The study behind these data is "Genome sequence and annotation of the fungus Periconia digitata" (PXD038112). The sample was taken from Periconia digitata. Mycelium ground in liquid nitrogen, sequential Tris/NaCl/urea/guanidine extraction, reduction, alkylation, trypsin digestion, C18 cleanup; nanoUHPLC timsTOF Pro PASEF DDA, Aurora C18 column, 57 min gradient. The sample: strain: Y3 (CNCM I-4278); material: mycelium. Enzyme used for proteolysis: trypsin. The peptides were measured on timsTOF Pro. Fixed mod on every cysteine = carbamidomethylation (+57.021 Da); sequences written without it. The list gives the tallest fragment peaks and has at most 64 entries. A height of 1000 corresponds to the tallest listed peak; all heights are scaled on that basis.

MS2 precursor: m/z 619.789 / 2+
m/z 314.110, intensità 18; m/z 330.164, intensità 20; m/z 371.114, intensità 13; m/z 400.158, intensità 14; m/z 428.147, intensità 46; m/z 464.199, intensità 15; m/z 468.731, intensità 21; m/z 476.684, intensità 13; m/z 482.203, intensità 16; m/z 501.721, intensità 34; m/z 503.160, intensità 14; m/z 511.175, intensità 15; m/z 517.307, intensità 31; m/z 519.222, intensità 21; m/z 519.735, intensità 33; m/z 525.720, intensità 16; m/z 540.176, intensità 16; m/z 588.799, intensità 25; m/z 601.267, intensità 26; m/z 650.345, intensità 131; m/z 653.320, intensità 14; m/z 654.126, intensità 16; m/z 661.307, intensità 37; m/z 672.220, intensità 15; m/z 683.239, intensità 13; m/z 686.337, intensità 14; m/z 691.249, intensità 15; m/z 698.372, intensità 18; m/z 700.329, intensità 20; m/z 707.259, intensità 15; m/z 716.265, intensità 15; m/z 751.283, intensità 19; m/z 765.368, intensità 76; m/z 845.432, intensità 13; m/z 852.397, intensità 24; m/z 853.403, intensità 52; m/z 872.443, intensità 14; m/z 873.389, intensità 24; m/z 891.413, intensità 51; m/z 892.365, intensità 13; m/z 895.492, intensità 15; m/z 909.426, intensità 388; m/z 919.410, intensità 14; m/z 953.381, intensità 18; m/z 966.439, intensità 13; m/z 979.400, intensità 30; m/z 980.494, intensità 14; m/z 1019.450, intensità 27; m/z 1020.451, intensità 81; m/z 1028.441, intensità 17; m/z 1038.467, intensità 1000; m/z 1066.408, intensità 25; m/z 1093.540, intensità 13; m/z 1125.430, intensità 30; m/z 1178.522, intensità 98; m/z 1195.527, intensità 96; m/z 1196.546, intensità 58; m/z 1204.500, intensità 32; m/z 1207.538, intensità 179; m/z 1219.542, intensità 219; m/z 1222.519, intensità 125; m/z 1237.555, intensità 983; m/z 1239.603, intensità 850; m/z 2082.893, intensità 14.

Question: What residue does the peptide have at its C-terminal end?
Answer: Lysine (K)

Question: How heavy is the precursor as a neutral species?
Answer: Evaluating 2 × (m/z − 1.00728) gives 1237.563 Da.

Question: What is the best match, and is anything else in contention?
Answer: TVEGSDGFDALK [very high, 99%]

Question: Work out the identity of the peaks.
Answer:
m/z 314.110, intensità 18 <?>; m/z 330.164, intensità 20 <b3>; m/z 371.114, intensità 13 <?>; m/z 400.158, intensità 14 <?>; m/z 428.147, intensità 46 <?>; m/z 464.199, intensità 15 <?>; m/z 468.731, intensità 21 <?>; m/z 476.684, intensità 13 <?>; m/z 482.203, intensità 16 <?>; m/z 501.721, intensità 34 <?>; m/z 503.160, intensità 14 <?>; m/z 511.175, intensità 15 <?>; m/z 517.307, intensità 31 <?>; m/z 519.222, intensità 21 <?>; m/z 519.735, intensità 33 <y10++>; m/z 525.720, intensità 16 <?>; m/z 540.176, intensità 16 <?>; m/z 588.799, intensità 25 <?>; m/z 601.267, intensità 26 <?>; m/z 650.345, intensità 131 <y6>; m/z 653.320, intensità 14 <?>; m/z 654.126, intensità 16 <?>; m/z 661.307, intensità 37 <?>; m/z 672.220, intensità 15 <?>; m/z 683.239, intensità 13 <?>; m/z 686.337, intensità 14 <?>; m/z 691.249, intensità 15 <?>; m/z 698.372, intensità 18 <?>; m/z 700.329, intensità 20 <?>; m/z 707.259, intensità 15 <?>; m/z 716.265, intensità 15 <?>; m/z 751.283, intensità 19 <?>; m/z 765.368, intensità 76 <y7>; m/z 845.432, intensità 13 <?>; m/z 852.397, intensità 24 <y8>; m/z 853.403, intensità 52 <?>; m/z 872.443, intensità 14 <?>; m/z 873.389, intensità 24 <?>; m/z 891.413, intensità 51 <y9-H2O>; m/z 892.365, intensità 13 <?>; m/z 895.492, intensità 15 <?>; m/z 909.426, intensità 388 <y9>; m/z 919.410, intensità 14 <?>; m/z 953.381, intensità 18 <?>; m/z 966.439, intensità 13 <?>; m/z 979.400, intensità 30 <b10>; m/z 980.494, intensità 14 <?>; m/z 1019.450, intensità 27 <?>; m/z 1020.451, intensità 81 <y10-H2O>; m/z 1028.441, intensità 17 <?>; m/z 1038.467, intensità 1000 <y10>; m/z 1066.408, intensità 25 <?>; m/z 1093.540, intensità 13 <?>; m/z 1125.430, intensità 30 <?>; m/z 1178.522, intensità 98 <?>; m/z 1195.527, intensità 96 <?>; m/z 1196.546, intensità 58 <?>; m/z 1204.500, intensità 32 <?>; m/z 1207.538, intensità 179 <?>; m/z 1219.542, intensità 219 <?>; m/z 1222.519, intensità 125 <?>; m/z 1237.555, intensità 983 <?>; m/z 1239.603, intensità 850 <?>; m/z 2082.893, intensità 14 <?>.

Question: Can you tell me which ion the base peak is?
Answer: m/z: 1038.467 | Ion: y10 | Description: the last 10 residues (EGSDGFDALK), charge 1+

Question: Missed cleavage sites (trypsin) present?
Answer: No missed cleavages.

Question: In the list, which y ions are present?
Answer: y6, y7, y8, y9 and y10.